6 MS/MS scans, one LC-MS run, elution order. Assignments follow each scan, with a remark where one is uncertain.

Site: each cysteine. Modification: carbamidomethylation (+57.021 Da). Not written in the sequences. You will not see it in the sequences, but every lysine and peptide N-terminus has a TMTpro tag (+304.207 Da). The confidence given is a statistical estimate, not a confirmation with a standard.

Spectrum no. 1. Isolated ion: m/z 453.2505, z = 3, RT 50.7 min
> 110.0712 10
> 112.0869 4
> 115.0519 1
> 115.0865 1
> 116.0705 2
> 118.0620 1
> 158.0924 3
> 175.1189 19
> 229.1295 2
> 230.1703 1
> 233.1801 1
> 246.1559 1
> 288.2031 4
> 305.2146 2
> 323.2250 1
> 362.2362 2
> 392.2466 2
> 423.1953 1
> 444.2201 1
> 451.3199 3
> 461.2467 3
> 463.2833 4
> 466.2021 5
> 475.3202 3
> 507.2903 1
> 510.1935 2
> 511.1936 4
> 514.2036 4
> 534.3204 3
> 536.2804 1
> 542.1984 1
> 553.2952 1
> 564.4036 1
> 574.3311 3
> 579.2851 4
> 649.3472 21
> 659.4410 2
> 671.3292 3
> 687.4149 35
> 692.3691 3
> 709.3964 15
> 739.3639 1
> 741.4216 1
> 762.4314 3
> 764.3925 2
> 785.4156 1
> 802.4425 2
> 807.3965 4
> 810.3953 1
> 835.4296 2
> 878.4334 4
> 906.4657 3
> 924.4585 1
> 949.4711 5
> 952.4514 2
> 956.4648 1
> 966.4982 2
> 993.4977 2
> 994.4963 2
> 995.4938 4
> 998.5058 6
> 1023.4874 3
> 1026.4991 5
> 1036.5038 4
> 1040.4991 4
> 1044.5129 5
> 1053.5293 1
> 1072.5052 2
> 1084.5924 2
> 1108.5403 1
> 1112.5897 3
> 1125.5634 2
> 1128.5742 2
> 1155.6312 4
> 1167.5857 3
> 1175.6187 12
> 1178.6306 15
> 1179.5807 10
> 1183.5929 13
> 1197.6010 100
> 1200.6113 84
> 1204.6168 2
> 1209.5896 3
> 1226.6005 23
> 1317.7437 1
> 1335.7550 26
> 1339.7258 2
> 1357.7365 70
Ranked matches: {"SAADLISQAR with a sodium ion in place of a proton (+21.982 Da); the site is not settled": 0.90}
Peak annotations: {"imm. R-NH3": 112.0869, "y1-NH3": 158.0924, "y1": 175.1189, "y2-NH3": 229.1295, "y2": 246.1559, "cleaved tag": 305.2146, "b1": 392.2466, "y4-NH3": 444.2201, "y4": 461.2467, "b2": 463.2833, "b3": 534.3204, "y5": 574.3311, "b4": 671.3292, "y6": 687.4149, "y7-NH3": 807.3965, "y8-NH3": 878.4334, "y9-NH3": 949.4711, "y9": 966.4982, "a8": 1084.5924, "b8": 1112.5897, "precursor": 1357.7365}

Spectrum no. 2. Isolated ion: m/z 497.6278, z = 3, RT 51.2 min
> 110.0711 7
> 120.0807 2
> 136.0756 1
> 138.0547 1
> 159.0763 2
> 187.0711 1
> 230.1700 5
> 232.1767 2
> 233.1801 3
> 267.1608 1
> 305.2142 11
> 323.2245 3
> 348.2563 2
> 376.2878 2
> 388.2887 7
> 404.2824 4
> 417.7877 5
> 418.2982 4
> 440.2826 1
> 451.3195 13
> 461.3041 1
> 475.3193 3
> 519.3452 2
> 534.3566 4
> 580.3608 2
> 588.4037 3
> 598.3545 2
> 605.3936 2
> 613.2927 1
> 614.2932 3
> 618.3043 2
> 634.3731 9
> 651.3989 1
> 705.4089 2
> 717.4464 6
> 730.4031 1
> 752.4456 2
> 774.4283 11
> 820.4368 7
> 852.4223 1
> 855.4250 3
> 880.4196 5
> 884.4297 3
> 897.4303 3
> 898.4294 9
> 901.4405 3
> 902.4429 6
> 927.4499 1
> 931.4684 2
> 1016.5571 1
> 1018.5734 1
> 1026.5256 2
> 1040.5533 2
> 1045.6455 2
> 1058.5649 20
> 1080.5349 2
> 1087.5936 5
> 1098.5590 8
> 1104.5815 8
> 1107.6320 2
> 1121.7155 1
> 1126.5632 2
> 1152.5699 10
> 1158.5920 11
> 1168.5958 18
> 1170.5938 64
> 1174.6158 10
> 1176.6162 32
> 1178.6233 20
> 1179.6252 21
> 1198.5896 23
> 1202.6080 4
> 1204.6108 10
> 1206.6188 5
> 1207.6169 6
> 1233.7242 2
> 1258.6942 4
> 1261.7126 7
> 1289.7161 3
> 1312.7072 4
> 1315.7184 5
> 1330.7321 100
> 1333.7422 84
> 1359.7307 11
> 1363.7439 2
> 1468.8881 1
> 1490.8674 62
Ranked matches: {"VALETAEK + a sodium ion in place of a proton (+21.982 Da) (site open)": 0.40}
Peak annotations: {"cleaved tag": 305.2142, "a1": 376.2878, "b1": 404.2824, "y1": 451.3195, "b2": 475.3193, "y2": 580.3608, "b3": 588.4037, "y3-NH3": 634.3731, "y3": 651.3989, "y4": 752.4456, "y6": 1016.5571, "b7": 1040.5533, "y7": 1087.5936, "precursor": 1490.8674}

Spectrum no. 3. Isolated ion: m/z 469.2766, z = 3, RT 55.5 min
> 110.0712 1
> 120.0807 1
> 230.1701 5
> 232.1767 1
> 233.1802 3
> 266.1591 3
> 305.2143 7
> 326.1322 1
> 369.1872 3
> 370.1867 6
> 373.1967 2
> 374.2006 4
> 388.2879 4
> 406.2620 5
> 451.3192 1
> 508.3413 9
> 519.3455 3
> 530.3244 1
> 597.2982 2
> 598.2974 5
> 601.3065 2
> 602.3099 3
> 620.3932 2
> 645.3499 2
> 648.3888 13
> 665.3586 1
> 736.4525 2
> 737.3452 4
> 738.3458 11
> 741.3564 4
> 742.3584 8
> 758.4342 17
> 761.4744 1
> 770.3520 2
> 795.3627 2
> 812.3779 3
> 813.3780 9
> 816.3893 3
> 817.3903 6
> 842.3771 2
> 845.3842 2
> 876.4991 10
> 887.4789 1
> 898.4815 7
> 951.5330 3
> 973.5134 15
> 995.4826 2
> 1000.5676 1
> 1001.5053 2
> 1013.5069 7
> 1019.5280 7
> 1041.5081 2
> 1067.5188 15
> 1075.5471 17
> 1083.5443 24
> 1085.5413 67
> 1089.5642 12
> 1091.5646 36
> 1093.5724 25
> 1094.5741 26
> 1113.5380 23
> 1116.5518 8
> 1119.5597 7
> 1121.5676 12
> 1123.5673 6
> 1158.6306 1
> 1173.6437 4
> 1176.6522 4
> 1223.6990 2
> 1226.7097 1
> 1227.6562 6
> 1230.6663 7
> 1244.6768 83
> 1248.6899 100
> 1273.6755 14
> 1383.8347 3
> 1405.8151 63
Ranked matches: {"TIELDGK, carrying a sodium ion in place of a proton (+21.982 Da) at an undetermined site": 0.40}
Peak annotations: {"cleaved tag": 305.2143, "b1": 406.2620, "y1": 451.3192, "y2": 508.3413, "b2": 519.3455, "a3": 620.3932, "y3": 645.3499, "b3": 648.3888, "y4": 758.4342, "b4": 761.4744, "y5": 887.4789, "b5": 898.4815, "y6": 1000.5676, "precursor": 1405.8151}

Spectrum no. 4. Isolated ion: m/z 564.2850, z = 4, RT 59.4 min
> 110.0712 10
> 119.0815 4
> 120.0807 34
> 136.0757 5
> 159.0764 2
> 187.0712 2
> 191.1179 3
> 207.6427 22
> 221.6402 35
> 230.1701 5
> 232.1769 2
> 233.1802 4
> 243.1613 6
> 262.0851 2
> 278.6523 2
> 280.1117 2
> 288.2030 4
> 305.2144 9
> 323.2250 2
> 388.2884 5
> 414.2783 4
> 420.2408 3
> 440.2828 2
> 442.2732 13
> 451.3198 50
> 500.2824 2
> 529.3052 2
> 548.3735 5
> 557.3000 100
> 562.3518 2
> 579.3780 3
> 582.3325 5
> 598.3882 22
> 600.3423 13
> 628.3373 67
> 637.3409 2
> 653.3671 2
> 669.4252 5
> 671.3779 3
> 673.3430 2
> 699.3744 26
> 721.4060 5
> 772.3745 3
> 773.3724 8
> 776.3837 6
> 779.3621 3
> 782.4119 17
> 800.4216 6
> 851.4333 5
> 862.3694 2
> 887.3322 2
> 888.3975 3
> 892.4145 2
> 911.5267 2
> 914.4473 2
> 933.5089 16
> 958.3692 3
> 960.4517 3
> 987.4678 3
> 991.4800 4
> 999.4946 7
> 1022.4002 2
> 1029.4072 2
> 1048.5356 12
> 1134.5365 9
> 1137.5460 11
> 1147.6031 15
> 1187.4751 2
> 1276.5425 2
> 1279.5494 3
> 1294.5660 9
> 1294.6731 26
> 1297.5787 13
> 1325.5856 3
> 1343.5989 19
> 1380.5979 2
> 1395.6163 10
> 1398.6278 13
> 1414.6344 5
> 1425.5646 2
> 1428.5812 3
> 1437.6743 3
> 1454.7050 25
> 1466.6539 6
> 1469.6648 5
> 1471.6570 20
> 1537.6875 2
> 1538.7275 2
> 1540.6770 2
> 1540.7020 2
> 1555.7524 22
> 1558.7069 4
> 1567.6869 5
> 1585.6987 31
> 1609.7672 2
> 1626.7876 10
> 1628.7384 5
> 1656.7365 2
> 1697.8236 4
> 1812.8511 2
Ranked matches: {"HDAATCFVDAGNAFK plus a sodium ion in place of a proton (+21.982 Da), site not determined": 0.90}
Peak annotations: {"imm. H": 110.0712, "imm. F": 120.0807, "int(DA-CO)": 159.0764, "int(DA)": 187.0712, "b1²⁺": 221.6402, "int(TC)": 262.0851, "cleaved tag": 305.2144, "a1": 414.2783, "b1": 442.2732, "y1": 451.3198, "a2": 529.3052, "b2": 557.3000, "y2": 598.3882, "a3": 600.3423, "b3": 628.3373, "y3": 669.4252, "a4": 671.3779, "b4": 699.3744, "b5-H2O": 782.4119, "b5": 800.4216, "y6": 911.5267, "b6": 960.4517, "y7": 1048.5356, "y8": 1147.6031, "y9": 1294.6731, "b9-H2O": 1325.5856, "b9": 1343.5989, "b10": 1414.6344, "y10-NH3": 1437.6743, "y10": 1454.7050, "b11": 1471.6570, "y11-NH3": 1538.7275, "y11": 1555.7524, "b12-H2O": 1567.6869, "b12": 1585.6987, "y12-NH3": 1609.7672, "y12": 1626.7876, "a13": 1628.7384, "b13": 1656.7365, "y13": 1697.8236, "y14": 1812.8511}

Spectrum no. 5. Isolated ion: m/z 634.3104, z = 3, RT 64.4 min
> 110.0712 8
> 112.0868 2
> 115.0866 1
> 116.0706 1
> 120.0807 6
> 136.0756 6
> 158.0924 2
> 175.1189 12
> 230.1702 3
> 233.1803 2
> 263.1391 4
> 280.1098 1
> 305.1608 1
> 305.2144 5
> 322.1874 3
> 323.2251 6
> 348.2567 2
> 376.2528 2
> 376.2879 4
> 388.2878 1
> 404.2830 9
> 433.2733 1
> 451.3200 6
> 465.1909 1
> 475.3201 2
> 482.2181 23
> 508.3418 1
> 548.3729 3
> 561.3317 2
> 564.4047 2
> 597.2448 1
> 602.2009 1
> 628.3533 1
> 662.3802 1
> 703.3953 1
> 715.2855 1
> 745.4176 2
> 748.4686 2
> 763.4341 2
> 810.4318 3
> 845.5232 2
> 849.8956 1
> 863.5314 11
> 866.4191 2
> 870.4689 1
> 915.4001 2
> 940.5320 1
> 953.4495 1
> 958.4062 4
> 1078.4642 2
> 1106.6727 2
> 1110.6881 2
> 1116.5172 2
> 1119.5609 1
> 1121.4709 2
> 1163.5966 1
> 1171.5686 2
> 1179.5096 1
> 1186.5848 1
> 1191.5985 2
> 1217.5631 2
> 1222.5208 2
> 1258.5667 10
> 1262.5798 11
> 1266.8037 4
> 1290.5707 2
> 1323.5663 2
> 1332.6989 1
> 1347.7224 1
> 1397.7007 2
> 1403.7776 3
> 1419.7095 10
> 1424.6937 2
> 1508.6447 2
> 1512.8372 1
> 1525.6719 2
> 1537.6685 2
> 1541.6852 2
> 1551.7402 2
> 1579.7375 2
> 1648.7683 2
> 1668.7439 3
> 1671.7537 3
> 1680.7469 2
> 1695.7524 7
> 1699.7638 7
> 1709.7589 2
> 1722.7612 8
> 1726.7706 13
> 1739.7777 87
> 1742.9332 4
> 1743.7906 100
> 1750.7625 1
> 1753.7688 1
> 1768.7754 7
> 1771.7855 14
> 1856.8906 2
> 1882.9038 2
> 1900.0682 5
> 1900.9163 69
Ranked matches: unassigned

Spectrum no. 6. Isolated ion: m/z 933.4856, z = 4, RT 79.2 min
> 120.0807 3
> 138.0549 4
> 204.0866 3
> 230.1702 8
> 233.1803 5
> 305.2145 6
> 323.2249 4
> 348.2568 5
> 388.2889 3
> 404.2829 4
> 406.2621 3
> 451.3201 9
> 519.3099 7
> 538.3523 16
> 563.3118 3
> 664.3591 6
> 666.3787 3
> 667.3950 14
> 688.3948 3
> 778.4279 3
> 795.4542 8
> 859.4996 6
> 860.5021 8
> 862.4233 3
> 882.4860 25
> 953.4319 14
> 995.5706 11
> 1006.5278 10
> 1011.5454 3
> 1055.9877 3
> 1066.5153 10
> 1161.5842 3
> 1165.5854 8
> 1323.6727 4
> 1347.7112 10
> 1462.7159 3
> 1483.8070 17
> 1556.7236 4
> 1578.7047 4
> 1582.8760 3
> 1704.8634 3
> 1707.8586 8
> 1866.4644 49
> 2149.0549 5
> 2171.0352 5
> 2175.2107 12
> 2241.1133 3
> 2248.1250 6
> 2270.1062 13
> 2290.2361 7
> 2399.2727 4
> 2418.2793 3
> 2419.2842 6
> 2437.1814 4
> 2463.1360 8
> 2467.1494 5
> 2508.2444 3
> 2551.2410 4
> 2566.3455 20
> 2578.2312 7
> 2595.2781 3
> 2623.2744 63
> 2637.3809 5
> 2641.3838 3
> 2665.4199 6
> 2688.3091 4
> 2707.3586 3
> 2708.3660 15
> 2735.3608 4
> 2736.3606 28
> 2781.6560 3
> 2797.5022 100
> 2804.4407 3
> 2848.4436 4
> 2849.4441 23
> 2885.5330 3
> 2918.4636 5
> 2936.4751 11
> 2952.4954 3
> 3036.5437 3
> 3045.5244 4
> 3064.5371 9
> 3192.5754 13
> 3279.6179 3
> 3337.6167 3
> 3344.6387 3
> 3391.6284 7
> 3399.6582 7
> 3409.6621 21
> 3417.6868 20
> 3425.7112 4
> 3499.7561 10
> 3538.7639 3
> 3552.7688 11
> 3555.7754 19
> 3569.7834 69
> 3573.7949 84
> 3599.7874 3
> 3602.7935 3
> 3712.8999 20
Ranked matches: unassigned

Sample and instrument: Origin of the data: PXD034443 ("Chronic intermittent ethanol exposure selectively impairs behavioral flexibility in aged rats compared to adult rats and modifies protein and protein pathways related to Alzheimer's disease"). Organism: Rattus norvegicus. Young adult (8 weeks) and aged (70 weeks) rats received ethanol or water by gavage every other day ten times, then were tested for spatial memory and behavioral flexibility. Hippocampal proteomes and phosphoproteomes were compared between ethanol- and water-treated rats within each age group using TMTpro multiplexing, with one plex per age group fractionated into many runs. Recorded for this sample: material: hippocampus; time: aged (70 weeks old at start); tmt mix: ethanol gavage and water gavage rats; fraction: 1. Cleaved with trypsin. Instrument | Q Exactive HF.